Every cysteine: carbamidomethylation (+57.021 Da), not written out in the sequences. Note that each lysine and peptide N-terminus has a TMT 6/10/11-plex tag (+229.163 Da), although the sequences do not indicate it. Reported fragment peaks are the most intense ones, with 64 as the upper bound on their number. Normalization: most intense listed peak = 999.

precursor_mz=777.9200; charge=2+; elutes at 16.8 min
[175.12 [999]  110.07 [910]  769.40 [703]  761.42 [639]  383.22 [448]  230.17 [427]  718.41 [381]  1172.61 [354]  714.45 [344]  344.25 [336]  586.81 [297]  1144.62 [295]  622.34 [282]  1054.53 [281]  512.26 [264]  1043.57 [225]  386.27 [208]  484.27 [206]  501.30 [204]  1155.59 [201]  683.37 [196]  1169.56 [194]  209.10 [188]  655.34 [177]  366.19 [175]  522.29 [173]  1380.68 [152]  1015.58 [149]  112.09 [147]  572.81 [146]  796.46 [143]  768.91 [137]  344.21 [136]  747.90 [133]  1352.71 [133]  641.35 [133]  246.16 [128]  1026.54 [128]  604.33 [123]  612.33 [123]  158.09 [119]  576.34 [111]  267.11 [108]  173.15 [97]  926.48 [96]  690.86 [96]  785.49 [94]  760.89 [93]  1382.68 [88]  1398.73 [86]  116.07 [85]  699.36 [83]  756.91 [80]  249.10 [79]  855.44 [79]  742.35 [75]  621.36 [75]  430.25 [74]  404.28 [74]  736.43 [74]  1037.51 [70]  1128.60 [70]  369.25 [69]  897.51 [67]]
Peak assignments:
175.12  y1
246.16  y2
383.22  y3
512.26  y4
742.35  y6
855.44  y7
926.48  y8
1054.53  y9
1169.56  y10
386.27  b1
501.30  b2
1043.57  b7
522.29  b7 2+
1172.61  b8
586.81  b8 2+
655.34  b9 2+
690.86  b10 2+
158.09  y1-NH3
366.19  y3-NH3
1037.51  y9-NH3
484.27  b2-NH3
612.33  b3-NH3
683.37  b4-NH3
796.46  b5-NH3
897.51  b6-NH3
1026.54  b7-NH3
1155.59  b8-NH3
1015.58  a7
1144.62  a8
768.91  prec-H2O 2+
769.40  prec-NH3 2+
209.10  int(HA)
249.10  int(EH-H2O)
267.11  int(EH)
110.07  imm(H)
112.09  imm(R-NH3)
230.17  cleaved tag
Best match: RDQALTEEHAR (prob. 0.99)
Formula: C61[13C]4H108N21[15N]O22; Precursor error: +9.1 ppm; Intensity explained: 68%; Cleavages seen: 9 of 10; Source protein: Alpha-actinin-1 (Actn1, Q7TPR4); Species: Mus musculus

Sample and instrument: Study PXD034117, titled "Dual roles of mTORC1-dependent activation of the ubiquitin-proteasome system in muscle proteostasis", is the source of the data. The material is from Mus musculus. Experimental condition: material: skeletal muscle. The digestion used trypsin. Which instrument? Q Exactive HF.